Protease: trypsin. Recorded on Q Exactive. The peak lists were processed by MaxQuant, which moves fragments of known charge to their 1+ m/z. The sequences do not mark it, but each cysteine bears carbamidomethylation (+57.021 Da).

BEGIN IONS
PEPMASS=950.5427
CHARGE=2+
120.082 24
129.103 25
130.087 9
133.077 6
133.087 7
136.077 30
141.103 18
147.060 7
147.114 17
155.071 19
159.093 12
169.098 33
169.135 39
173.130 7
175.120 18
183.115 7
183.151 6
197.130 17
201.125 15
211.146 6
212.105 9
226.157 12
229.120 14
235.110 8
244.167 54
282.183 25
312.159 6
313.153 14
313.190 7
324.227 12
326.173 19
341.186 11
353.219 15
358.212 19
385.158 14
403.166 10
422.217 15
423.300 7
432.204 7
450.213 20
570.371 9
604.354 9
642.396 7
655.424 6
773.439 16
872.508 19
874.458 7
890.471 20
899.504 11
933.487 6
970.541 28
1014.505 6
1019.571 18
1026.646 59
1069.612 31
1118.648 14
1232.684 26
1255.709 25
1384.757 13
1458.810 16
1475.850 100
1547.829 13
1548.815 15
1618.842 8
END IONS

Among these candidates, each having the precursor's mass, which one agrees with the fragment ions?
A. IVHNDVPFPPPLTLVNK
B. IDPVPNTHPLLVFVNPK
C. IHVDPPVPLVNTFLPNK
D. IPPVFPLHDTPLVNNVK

Answer B: IDPVPNTHPLLVFVNPK. Ion matches (b and y): 1 for A, 9 for B, 2 for C and 2 for D.

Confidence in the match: 99%
Labelled peaks: 120.082 (imm F) | 129.103 (y1-H2O) | 130.087 (y1-NH3) | 147.114 (y1) | 201.125 (a2) | 226.157 (y2-H2O) | 229.120 (b2) | 244.167 (y2) | 312.159 (int. DPV) | 313.153 (int. PNT) | 326.173 (b3) | 341.186 (y3-NH3) | 358.212 (y3) | 423.300 (int. PLLV) | 450.213 (int. PNTH) | 570.371 (int. PLLVF) | 604.354 (y5) | 874.458 (b8) | 1026.646 (y9) | 1458.810 (y13-NH3) | 1475.850 (y13)